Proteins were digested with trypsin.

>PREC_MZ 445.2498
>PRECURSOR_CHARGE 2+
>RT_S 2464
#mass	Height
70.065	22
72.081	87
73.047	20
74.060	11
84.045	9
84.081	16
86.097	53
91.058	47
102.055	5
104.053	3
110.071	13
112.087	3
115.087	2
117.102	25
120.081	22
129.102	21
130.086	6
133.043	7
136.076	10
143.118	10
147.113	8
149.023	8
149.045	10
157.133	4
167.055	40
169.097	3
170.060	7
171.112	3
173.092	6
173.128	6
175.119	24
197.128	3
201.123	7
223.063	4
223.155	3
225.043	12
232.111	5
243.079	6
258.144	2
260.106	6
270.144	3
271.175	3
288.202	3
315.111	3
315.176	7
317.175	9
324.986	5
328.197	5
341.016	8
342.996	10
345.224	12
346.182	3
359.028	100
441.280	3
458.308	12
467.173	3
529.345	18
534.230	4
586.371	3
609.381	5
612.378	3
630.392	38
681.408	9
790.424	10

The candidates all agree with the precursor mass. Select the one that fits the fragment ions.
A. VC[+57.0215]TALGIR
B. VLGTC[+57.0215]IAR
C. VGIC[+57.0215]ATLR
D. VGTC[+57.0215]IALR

Best fit: A

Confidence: almost certain
Fragment annotation:
175.119 → y1
288.202 → y2
345.224 → y3
458.308 → y4
529.345 → y5
630.392 → y6
790.424 → y7
260.106 → b2
271.175 → y2-NH3
328.197 → y3-NH3
441.280 → y4-NH3
612.378 → y6-H2O
232.111 → a2
72.081 → V immonium
74.060 → T immonium
86.097 → L/I immonium
112.087 → R-NH3 immonium
133.043 → C(cam) immonium